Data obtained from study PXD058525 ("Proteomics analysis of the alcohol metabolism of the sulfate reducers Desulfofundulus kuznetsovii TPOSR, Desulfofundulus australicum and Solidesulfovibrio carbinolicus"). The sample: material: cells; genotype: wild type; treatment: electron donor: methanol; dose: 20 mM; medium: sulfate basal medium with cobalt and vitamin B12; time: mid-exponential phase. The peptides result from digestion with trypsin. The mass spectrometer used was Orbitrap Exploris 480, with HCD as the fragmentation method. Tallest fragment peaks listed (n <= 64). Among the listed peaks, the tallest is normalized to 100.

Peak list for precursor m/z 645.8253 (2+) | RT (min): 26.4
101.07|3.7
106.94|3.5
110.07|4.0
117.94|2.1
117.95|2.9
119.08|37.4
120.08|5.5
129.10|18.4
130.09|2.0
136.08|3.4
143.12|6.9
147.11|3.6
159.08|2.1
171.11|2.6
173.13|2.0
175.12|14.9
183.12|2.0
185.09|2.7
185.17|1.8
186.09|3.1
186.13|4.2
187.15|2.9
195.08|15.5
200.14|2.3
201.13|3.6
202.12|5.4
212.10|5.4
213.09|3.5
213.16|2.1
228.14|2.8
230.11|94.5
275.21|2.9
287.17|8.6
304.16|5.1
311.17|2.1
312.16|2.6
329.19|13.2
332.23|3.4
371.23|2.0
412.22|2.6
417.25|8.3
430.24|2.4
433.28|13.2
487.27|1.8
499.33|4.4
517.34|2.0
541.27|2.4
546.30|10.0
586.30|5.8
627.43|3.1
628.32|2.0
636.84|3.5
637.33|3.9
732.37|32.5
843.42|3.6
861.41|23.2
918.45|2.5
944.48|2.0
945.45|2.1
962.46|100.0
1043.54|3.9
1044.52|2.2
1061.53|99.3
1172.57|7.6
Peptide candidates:
#1 TQVTEWEIER (0.99)
Modified residues: none
Molecular formula: C56H87N15O20
Calculated mass: 1289.6252 Da
Mass error: +8.4 ppm
Share of listed intensity explained: 69%
Cleavages seen: 7 of 9
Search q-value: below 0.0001
Protein: Glutamine synthetase (C3Y92_17390, A0A4P6HRP6)
Position in protein: 431-440
Precursor neutral mass: 1289.636 Da
Residues whose order the peaks leave open: T1-Q2, W6-E7
Peak annotations: 175.12 (y_1), 304.16 (y_2), 417.25 (y_3), 732.37 (y_5), 861.41 (y_6), 962.46 (y_7), 1061.53 (y_8), 230.11 (b_2), 329.19 (b_3), 430.24 (b_4), 1172.57 (y_9-NH3), 586.30 (y_9-H2O²⁺), 212.10 (b_2-H2O), 213.09 (b_2-NH3), 311.17 (b_3-H2O), 312.16 (b_3-NH3), 412.22 (b_4-H2O), 541.27 (b_5-H2O), 202.12 (a_2), 173.13 (int. VT-CO), 183.12 (int. VT-H2O), 200.14 (int. QV-CO), 201.13 (int. VT), 228.14 (int. QV), 101.07 (imm Q)